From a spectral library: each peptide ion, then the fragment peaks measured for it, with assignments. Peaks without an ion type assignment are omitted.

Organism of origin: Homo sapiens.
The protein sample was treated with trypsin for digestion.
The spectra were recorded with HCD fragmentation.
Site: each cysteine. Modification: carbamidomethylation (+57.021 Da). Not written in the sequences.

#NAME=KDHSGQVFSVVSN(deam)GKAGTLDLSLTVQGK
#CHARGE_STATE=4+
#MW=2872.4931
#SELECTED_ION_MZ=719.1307
# m/z, intensidade, atribuição
845.45, 100, y17++
732.42, 66, y7
532.31, 60, y5
1085.54, 50, b10
493.74, 42, b9++
752.36, 42, b7
534.26, 42, b10-H2O++
968.46, 41, b9-H2O
484.73, 40, b9-H2O++
894.98, 39, y18++
744.42, 37, y15++
450.22, 36, b8++
836.45, 35, y17-H2O++
315.16, 35, y3-NH3
332.19, 34, y3
986.46, 34, b9
1302.72, 33, y13
201.12, 32, internal-LS
645.39, 32, y6
801.93, 31, y16++
543.27, 31, b10++
1231.67, 29, y12
653.29, 28, b6
173.13, 27, internal-LS-CO
431.26, 24, y4
593.30, 15, b11++ iso1
988.04, 13, y20++
960.53, 13, y9
899.43, 13, b8
204.13, 13, y2
314.18, 12, y3-H2O
592.80, 11, b11++
376.68, 11, b7++
793.42, 11, y16-NH3++
Confidence: 99%

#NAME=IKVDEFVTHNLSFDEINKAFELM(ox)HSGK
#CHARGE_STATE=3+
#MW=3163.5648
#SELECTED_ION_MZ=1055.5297
# m/z, intensidade, atribuição
129.10, 100, y1-H2O
291.16, 43, y3
428.22, 32, y4
242.19, 29, b2
1035.49, 26, y9
964.45, 22, y8
823.41, 21, b14++
1774.87, 20, b15
1519.77, 18, y13
1069.56, 17, b9
1277.63, 16, y11
456.28, 16, b4
1260.60, 10, y11-NH3
511.26, 10, y5-CH4SO
732.39, 10, b6
1213.63, 10, y11-CH4SO
900.46, 10, y8-CH4SO
1403.66, 10, y24-H2O++
344.14, 10, internal-VDE
688.34, 9, y6
Confidence: 99%